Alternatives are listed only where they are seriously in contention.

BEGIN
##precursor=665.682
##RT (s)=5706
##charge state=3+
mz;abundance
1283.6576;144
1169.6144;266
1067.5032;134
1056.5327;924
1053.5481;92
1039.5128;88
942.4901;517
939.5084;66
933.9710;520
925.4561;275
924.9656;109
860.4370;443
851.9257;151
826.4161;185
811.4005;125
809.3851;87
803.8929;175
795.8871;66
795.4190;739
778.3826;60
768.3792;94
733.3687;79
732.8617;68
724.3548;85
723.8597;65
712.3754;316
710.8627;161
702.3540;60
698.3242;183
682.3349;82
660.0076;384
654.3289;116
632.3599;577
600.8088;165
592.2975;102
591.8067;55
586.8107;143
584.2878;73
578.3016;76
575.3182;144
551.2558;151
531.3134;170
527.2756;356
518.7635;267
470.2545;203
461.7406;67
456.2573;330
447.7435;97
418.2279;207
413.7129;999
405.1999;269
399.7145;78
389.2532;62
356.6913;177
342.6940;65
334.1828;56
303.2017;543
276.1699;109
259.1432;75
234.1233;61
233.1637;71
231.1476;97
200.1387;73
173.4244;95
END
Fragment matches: 303.2017: y3 +GVK, 418.2279: y4 +D, 531.3134: y5 +I, 632.3599: y6 +T, 795.4190: y7 +Y, 942.4901: y8 +F, 1056.5327: y9 +N, 1169.6144: y10 +I, 1283.6576: y11 +N, 710.8627: y12^2+ +H, 768.3792: y13^2+ +D, 803.8929: y14^2+ +A, 860.4370: y15^2+ +I, 933.9710: y16^2+ +F, 276.1699: b2 +KF, 389.2532: b3 +I, 575.3182: b5 +AD, 712.3754: b6 +H, 356.6913: b6^2+, 826.4161: b7 +N, 413.7129: b7^2+, 939.5084: b8 +I, 470.2545: b8^2+, 1053.5481: b9 +N, 527.2756: b9^2+, 600.8088: b10^2+ +F, 682.3349: b11^2+ +Y, 732.8617: b12^2+ +T, 924.9656: b16^2+, 925.4561: y8-NH3, 1039.5128: y9-NH3, 702.3540: y12-NH3^2+, 851.9257: y15-NH3^2+, 259.1432: b2-NH3, 809.3851: b7-NH3, 405.1999: b7-NH3^2+, 461.7406: b8-NH3^2+, 518.7635: b9-NH3^2+, 591.8067: b10-H2O^2+, 592.2975: b10-NH3^2+, 723.8597: b12-H2O^2+, 724.3548: b12-NH3^2+, 660.0076: parent-NH3^3+, 733.3687: b12^2+ 13C
ID: KFIADHNINFYTIDGVK - 0.99
Elemental formula: C93H139N23O26 | Share of listed intensity explained: 83% | Bonds covered: 15 of 16 | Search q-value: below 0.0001 | Measured neutral mass: 1994.024 Da | Order not fixed by the main ion series: G15-V16

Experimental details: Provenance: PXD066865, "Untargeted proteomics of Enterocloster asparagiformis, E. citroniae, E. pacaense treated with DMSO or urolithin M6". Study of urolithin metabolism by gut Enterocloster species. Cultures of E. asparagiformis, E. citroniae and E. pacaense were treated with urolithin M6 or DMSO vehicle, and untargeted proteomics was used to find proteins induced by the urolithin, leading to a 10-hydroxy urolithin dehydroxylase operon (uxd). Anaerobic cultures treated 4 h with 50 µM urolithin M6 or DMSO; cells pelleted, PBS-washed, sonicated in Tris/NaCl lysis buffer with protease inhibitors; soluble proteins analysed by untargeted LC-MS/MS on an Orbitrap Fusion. The sample: material: cell lysate; treatment: vehicle (DMSO); time: 4 h. The digestion used trypsin. Instrument: Orbitrap Fusion.